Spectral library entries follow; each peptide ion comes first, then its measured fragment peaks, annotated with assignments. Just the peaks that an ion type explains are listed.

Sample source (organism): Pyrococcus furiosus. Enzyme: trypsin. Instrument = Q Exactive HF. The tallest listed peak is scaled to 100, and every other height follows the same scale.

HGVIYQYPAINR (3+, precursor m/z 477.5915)
<pre>
110.0719, 22% "imm H"
136.0758, 100% "imm Y"
141.1021, 4% "PA-CO internal"
169.0974, 4% "PA internal"
175.1184, 15% "y1"
195.0881, 17% "b2"
272.1364, 4% "y2-NH3"
285.6718, 15% "y5 2+"
294.1565, 18% "b3"
407.2369, 27% "b4"
473.2848, 13% "y4"
570.3344, 51% "y5"
698.3605, 5% "b6"
</pre>
Probability: 99%

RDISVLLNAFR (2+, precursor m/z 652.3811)
<pre>
120.0811, 44% "imm F"
175.1200, 65% "y1"
272.1358, 9% "b2"
305.1605, 11% "y2-NH3"
643.8661, 100% "parent-NH3 2+"
684.4067, 14% "b6"
797.4830, 15% "b7"
919.5300, 11% "y8"
982.5548, 13% "b9"
1032.6332, 13% "y9"
</pre>
Probability: 99%

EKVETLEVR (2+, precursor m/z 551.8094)
<pre>
175.1186, 27% "y1"
240.1344, 100% "b2-H2O"
274.1871, 48% "y2"
357.2143, 19% "b3"
516.3082, 11% "y4"
617.3591, 57% "y5"
746.4033, 87% "y6"
845.4688, 86% "y7"
</pre>
Probability: 99%

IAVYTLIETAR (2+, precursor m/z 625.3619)
<pre>
136.0757, 46% "imm Y"
157.1338, 49% "a2"
158.0934, 17% "y1-NH3"
175.1186, 75% "y1"
185.1284, 100% "b2"
284.1967, 16% "b3"
702.4156, 15% "y6"
803.4612, 28% "y7"
966.5252, 55% "y8"
</pre>
Probability: 99%

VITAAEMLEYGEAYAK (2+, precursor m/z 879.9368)
<pre>
129.1030, 21% "y1-H2O"
136.0766, 10% "imm Y"
145.0975, 10% "TA-CO internal"
147.1127, 18% "y1"
173.0925, 41% "TA internal"
185.1651, 100% "a2"
201.0877, 10% "AE internal"
213.1606, 54% "b2"
218.1500, 35% "y2"
243.1355, 9% "LE internal"
244.1297, 24% "TAA internal"
258.1096, 14% "GEA internal"
272.1221, 10% "AAE internal"
296.1973, 21% "b3-H2O"
314.2068, 20% "b3"
381.2159, 15% "y3"
452.2500, 23% "y4"
638.3121, 36% "y6"
801.3727, 18% "y7"
</pre>
Probability: 99%